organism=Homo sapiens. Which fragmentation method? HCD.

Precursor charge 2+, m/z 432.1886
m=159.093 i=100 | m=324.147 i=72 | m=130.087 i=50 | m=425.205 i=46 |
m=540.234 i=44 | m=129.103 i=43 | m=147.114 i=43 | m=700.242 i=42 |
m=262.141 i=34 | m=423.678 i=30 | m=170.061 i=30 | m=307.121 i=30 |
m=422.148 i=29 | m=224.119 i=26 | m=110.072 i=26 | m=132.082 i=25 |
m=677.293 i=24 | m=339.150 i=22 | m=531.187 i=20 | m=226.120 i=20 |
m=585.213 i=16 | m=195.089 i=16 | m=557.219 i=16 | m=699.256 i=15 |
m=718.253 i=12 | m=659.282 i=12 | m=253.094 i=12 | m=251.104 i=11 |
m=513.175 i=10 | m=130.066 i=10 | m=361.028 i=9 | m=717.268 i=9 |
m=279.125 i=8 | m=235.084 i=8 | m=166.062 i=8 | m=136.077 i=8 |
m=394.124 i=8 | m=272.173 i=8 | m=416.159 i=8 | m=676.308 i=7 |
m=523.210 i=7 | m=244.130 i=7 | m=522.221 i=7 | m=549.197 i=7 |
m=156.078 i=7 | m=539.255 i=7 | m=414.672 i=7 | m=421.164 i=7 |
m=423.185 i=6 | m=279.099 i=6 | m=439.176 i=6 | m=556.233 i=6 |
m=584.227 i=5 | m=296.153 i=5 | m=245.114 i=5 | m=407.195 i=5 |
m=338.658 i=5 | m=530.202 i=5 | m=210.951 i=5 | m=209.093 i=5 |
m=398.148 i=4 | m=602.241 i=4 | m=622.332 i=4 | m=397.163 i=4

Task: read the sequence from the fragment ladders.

Precursor neutral mass is 862.363 Da (m/z 432.1886, charge state 2+).

The y ladder begins at 19.018 (water plus a proton) and is read from the C-terminus:
y1 147.114: +128.096 = K
y2 262.141: +115.027 = D
y3 425.205: +163.064 = Y
y4 540.234: +115.029 = a gap consistent with D
y5 677.293: +137.059 = H
The whole peptide (MH+) lies 186.08 above the last y ion, matching W

b ladder as read from the N-terminus, with a proton (1.007) as the base:
b2 324.147: +323.140 = a gap consistent with H + W
b3 439.176: +115.029 = a gap consistent with D
b4 602.241: +163.065 = Y
b5 717.268: +115.027 = D
Mass difference, last b ion to MH+ minus H2O: 128.09 = K

From these steps alone: WH<gap 115.029>YDK.

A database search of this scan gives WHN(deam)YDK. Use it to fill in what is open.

115.029 = N(deam) (calculated 115.027)
Whole peptide: calculated 862.361 Da, measured 862.363.

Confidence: confident
Assigned peaks: 159.093 immonium W; 324.147 b2; 130.087 y1-17; 425.205 y3; 540.234 y4; 129.103 y1-18; 147.114 y1; 700.242 b5-17; 262.141 y2; 423.678 p-17^2; 422.148 b3-17; 110.072 immonium H; 677.293 y5; 339.150 y5^2; 531.187 internal HN(deam)YD; 585.213 b4-17; 699.256 b5-18; 659.282 y5-18; 253.094 internal HN(deam); 251.104 internal N(deam)Y-28; 717.268 b5; 136.077 immonium Y; 394.124 internal N(deam)YD; 416.159 internal HN(deam)Y; 523.210 y4-17; 244.130 y2-18; 522.221 y4-18; 421.164 b3-18; 423.185 p-18^2; 279.099 internal N(deam)Y; 439.176 b3; 584.227 b4-18; 296.153 a2; 245.114 y2-17; 407.195 y3-18; 602.241 b4